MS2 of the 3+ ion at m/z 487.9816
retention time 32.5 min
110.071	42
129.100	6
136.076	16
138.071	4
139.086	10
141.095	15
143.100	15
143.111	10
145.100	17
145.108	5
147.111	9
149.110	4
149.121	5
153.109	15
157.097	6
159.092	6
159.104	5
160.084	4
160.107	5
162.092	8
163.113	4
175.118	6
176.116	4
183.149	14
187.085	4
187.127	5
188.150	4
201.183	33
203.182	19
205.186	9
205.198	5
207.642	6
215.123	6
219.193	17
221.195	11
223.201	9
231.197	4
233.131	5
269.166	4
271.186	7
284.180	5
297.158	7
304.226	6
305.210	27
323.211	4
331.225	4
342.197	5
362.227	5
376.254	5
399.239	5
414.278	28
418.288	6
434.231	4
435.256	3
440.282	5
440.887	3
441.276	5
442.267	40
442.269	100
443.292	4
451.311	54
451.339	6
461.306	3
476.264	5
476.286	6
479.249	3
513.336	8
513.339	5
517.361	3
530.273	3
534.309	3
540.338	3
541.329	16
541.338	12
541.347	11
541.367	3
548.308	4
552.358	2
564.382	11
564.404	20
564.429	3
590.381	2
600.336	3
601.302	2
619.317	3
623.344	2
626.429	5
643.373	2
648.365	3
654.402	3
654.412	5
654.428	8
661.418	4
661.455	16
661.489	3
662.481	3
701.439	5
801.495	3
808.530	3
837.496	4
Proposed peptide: (itraq8)-HVLFPLK(itraq8) (confident)
PTMs: an iTRAQ 8-plex tag on the N-terminus and an iTRAQ 8-plex tag on K7 | Chemical formula: C57[13C]14H116N16[15N]2O14 | Calculated mass: 1460.9329 Da | Precursor error: -6.8 ppm | Intensity explained: 36% | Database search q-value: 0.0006 | Species: Felis catus | Measured neutral mass: 1460.923 Da | Order not fixed by the main ion series: none
Fragment ions: 110.071 is imm H; 305.210 is intact tag; 331.225 is y3(2+); 414.278 is a1; 442.269 is b1; 451.311 is y1; 461.306 is y5(2+); 513.339 is a2; 541.338 is b2; 564.404 is y2; 626.429 is a3; 654.428 is b3; 661.455 is y3; 801.495 is b4; 808.530 is y4

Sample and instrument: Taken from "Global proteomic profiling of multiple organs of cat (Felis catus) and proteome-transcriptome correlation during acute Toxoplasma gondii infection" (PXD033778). The sample material stems from Felis catus. Sample conditions: time: 7 days post-infection. Protease: trypsin. The instrument was TripleTOF 5600.